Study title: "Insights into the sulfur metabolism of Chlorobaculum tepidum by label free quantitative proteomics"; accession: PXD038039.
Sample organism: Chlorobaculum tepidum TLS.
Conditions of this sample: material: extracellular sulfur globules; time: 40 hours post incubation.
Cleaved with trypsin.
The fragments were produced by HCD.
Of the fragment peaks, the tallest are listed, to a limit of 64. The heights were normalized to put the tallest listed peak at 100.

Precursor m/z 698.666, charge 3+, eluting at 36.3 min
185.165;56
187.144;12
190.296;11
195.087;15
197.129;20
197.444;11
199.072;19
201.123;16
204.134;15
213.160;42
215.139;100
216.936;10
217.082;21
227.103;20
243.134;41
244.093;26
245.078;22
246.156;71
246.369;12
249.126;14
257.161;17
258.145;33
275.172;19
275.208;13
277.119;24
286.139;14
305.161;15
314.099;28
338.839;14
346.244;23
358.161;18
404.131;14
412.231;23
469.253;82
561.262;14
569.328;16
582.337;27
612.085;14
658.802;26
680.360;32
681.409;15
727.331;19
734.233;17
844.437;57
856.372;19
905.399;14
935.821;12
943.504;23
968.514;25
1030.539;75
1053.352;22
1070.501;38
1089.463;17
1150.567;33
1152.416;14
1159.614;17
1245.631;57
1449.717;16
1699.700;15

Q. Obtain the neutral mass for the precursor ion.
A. Mass (neutral) 2092.976 Da, computed as (m/z − 1.00728) × 3.

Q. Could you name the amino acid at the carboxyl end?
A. Lysine (K)

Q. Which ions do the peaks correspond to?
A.
- y2 +QK, 275.17
- y3 +H, 412.23
- y4 +G, 469.25
- y5 +I, 582.34
- y6 +V, 681.41
- y7 +M(+31.99), 844.44
- y8 +V, 943.50
- y9 +S, 1030.54
- y11 +SQ, 1245.63
- y13 +GF, 1449.72
- b2 +LE, 243.13
- b3 +D, 358.16
- y2-H2O, 257.16
- y2-NH3, 258.15
- a2, 215.14

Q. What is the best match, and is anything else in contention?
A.
  LEDESAGFSQSVM(+31.99)VIGHQK [90%]

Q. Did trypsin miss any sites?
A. No missed sites.